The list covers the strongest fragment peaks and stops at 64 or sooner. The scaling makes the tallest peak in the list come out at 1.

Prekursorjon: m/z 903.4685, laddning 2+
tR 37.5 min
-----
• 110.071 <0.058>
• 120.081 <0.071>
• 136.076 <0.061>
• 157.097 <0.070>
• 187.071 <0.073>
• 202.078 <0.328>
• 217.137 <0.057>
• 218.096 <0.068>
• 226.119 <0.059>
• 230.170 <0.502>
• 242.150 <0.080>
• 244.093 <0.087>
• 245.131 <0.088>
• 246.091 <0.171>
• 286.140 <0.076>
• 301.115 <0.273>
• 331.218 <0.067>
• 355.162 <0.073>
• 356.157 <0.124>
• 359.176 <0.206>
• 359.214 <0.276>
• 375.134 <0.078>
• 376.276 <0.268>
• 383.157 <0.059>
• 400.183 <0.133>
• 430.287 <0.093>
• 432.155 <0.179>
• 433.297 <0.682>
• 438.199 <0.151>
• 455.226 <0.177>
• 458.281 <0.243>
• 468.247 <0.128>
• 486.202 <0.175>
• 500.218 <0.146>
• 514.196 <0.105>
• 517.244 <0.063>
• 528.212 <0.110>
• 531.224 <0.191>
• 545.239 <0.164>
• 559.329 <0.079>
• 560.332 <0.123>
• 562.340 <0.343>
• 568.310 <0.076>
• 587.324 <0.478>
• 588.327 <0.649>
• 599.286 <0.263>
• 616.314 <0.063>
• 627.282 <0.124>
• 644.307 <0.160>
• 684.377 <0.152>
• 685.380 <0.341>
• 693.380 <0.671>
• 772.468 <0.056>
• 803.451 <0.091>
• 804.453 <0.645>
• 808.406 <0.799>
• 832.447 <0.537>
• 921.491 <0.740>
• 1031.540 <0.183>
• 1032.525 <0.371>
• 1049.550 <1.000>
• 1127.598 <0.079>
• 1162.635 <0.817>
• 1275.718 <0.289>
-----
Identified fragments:
b2	157.097
internal GE	187.071
internal ML-28	217.137
internal NM-28	218.096
intact tag	230.170
internal IQ	242.150
internal EN	244.093
internal ML	245.131
internal NM	246.091
b3	286.140
internal GEN	301.115
internal NML	359.176
internal ENM	375.134
y1	376.276
b4-17	383.157
b4	400.183
internal GENM	432.155
y2	433.297
b5-17	514.196
b5	531.224
y3	562.340
a6	616.314
b6-17	627.282
b6	644.307
y4	693.380
y5	808.406
y6	921.491
y7-18	1031.540
y7-17	1032.525
y7	1049.550
y8	1162.635
y9	1275.718
Candidate sequences:
* VGENMLIQLDMEGK(+229.16) (99%)
Theoretical neutral mass: 1804.9266 Da; Bonds covered: 12 of 13; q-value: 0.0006; Protein match: Copper resistance protein NlpE (EU348_11790, A0A411DU31); Protein positions: 132-145; Measured neutral mass: 1804.922 Da

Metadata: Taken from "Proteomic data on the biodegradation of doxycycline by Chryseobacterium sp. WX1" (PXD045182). In terms of species, the sample is from Chryseobacterium sp. P567. Experimental condition: strain: WX1; material: cells; time: 24 h; medium: doxycycline degradation medium. The sample was digested using trypsin. Acquisition: HCD on Orbitrap Exploris 480.